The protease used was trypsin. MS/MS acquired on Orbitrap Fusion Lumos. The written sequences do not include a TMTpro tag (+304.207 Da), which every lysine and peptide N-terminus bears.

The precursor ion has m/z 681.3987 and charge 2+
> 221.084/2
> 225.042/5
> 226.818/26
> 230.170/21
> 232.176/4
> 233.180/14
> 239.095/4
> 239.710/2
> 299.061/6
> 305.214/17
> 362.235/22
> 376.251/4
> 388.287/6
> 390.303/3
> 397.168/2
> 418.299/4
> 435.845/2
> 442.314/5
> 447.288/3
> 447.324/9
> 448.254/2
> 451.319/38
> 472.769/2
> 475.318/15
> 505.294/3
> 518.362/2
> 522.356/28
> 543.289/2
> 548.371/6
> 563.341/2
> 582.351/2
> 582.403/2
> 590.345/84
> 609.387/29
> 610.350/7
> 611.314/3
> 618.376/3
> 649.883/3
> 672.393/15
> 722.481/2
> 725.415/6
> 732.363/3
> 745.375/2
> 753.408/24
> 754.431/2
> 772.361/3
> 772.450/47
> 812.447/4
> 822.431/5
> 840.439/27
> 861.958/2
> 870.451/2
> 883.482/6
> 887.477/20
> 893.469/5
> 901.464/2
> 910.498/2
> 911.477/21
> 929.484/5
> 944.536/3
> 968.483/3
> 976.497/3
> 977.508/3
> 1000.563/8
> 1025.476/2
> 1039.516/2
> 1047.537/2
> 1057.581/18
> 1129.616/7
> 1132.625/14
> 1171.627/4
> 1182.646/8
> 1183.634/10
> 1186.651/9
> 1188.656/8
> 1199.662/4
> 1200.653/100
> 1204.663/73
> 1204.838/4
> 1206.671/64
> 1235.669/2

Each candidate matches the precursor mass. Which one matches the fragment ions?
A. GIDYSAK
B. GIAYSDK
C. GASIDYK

Selected: A, GIDYSAK. Matched b and y ions: 12 for A, 6 for B and 4 for C.

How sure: near certain, 99%
Annotation: 451.319 is y1 +K; 522.356 is y2 +A; 609.387 is y3 +S; 772.450 is y4 +Y; 887.477 is y5 +D; 1000.563 is y6 +I; 362.235 is b1 +G; 475.318 is b2 +I; 590.345 is b3 +D; 753.408 is b4 +Y; 840.439 is b5 +S; 911.477 is b6 +A; 870.451 is y5-NH3; 822.431 is b5-H2O; 893.469 is b6-H2O; 447.324 is a2; 725.415 is a4; 812.447 is a5; 883.482 is a6; 672.393 is p-H2O(2+); 305.214 is intact tag